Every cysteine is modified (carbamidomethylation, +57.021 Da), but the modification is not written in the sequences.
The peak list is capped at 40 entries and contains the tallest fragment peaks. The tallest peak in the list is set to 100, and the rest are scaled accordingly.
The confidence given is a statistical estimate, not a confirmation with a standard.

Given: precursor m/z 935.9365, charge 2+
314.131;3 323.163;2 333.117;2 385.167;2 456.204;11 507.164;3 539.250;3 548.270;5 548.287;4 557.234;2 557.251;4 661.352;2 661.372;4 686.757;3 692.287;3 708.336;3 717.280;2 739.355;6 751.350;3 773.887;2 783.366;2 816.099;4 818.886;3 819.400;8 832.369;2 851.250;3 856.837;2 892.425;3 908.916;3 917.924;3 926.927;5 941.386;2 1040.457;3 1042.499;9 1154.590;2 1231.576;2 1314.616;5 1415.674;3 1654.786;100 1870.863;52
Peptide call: SEPAATCIN[Ammonia-loss]GPEICLQK
Estimated probability: 70%
Fragment assignments: 314.13: b3+ | 385.17: b4+ | 456.20: b5+ | 539.25: b6-H2O+ | 548.29: y4+ | 557.25: b6+ | 661.37: y5+ | 708.34: y12++ | 717.28: b7+ | 818.89: y15-H2O++ | 819.40: y15-NH3++ | 892.43: y16++ | 926.93: p-H2O++ | 1154.59: y10+ | 1314.62: y11+ | 1415.67: y12+ | 1654.79: y15+ | 1870.86: p+

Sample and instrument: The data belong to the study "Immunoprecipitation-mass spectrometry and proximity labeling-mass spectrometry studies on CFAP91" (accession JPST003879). The sample originates from Mus musculus. Sample details: method: nanoLC-MS/MS, timsTOF Pro. Protease used: trypsin.